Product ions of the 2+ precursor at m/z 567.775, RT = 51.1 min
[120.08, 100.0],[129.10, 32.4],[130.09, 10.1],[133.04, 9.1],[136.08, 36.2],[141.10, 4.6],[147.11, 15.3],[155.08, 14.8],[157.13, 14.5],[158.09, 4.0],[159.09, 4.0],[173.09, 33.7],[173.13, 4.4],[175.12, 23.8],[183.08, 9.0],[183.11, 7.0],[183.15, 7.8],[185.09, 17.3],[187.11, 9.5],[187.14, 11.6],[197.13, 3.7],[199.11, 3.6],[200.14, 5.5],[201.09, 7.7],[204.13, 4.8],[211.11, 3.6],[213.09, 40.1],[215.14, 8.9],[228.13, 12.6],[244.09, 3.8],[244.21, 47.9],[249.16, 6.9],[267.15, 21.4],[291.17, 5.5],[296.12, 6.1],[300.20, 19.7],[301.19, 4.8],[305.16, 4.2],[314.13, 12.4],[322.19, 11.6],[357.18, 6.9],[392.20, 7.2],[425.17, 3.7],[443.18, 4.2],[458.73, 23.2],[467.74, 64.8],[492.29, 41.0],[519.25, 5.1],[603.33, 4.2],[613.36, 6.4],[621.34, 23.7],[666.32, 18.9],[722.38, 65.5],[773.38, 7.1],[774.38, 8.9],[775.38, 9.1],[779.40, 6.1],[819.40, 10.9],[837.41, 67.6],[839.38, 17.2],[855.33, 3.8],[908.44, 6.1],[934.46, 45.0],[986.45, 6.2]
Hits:
1. EAPDTEGIFR | 99%
Elemental formula: C49H75N13O18; Calculated mass: 1133.5353 Da; Intensity explained: 58%; Bonds covered: 7 of 9; Source protein: RhoGAP domain containing protein (EHI_182930, C4LV70); Taxon: Entamoeba histolytica; Order taken from the database: E1-A2, G7-I8
Fragment assignments:
immonium F: 120.08
y(7): 837.41
y(6): 722.38
y(8)++: 467.74
y(8): 934.46
y(4): 492.29
internal-PD: 213.09
a(2): 173.09
y(1): 175.12
y(5): 621.34
y(8)-H2O++: 458.73
internal-PD-CO: 185.09
internal-PDT: 314.13
y(2): 322.19
y(7)-H2O: 819.40
b(2)-H2O: 183.08
b(2): 201.09
internal-PDT-H2O: 296.12
internal-PDTE: 443.18
y(2)-NH3: 305.16
y(5)-H2O: 603.33
y(1)-NH3: 158.09

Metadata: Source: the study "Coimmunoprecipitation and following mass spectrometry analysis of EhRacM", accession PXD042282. The sample was sourced from Entamoeba histolytica HM-1:IMSS. Sample conditions: strain: HM-1:IMSS; material: trophozoites; genotype: empty vector (pEhEx-HA mock); treatment: DSP crosslinking; medium: BIS medium; extract: anti-HA co-immunoprecipitation eluate. The sample was digested using trypsin. Instrument = Orbitrap Fusion Lumos.